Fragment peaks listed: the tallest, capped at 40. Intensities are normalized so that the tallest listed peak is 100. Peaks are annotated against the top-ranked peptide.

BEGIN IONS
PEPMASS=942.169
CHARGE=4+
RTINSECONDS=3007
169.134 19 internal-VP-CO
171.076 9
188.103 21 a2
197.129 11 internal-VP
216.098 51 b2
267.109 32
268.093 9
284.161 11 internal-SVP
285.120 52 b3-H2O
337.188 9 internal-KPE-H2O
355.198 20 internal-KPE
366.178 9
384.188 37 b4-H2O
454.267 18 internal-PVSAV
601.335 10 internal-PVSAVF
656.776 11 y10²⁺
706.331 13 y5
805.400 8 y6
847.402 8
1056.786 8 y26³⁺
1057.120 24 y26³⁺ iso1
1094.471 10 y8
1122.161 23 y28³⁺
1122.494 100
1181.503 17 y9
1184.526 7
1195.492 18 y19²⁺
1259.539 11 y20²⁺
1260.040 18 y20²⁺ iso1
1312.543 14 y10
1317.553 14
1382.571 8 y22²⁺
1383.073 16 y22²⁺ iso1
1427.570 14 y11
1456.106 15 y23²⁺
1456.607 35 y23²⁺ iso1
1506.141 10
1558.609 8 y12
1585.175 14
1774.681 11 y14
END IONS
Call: NTSVPVSAVFMDKPEEFISEMDMSC[+57.0215]EVNEC[+57.0215]RK
Confidence: 90%
Lower-ranked matches: -
PTMs: carbamidomethylation on C25 and carbamidomethylation on C30; Matched intensity: 72%; Bonds covered: 15 of 31; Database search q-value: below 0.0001; Taxon: Homo sapiens; Measured neutral mass: 3764.647 Da; Stretches of unproven order: N1-T2, S3-V4, P5-V6, S7-V9, M11-D12, P14-I18, S19-E20, C25-E26, N28-K32

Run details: The study's record names Homo sapiens and Mus musculus. Protease: trypsin. Instrument: Orbitrap Fusion Lumos; fragmentation: HCD.